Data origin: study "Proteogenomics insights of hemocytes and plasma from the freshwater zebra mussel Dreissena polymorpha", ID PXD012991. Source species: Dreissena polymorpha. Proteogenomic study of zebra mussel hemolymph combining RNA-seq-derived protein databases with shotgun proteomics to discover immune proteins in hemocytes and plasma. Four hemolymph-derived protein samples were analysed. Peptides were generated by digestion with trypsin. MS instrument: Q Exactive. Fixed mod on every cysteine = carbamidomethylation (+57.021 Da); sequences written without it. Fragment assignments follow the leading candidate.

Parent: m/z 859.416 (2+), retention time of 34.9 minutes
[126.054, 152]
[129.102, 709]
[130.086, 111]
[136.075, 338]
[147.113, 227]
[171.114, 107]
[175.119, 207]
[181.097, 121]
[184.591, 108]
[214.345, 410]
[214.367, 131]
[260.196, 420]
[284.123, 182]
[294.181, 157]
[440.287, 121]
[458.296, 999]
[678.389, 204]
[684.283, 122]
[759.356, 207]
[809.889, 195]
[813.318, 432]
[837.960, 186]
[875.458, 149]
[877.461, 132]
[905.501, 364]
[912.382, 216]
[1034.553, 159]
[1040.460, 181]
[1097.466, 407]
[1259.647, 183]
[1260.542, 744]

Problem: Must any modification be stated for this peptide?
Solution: Negative.

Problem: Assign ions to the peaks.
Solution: y4 458.296, b11 1260.542, y1-18 129.102, b7 813.318, y2 260.196, b10 1097.466, y8 905.501, Y immonium 136.075, y1 147.113, b8 912.382, y13^2 759.356, y6 678.389, y14^2 809.889, b9 1040.460, y9 1034.553, b6 684.283, y4-18 440.287, y1-17 130.086

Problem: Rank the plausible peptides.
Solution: VTCGEHEVQGYPTLK
Probability: 99%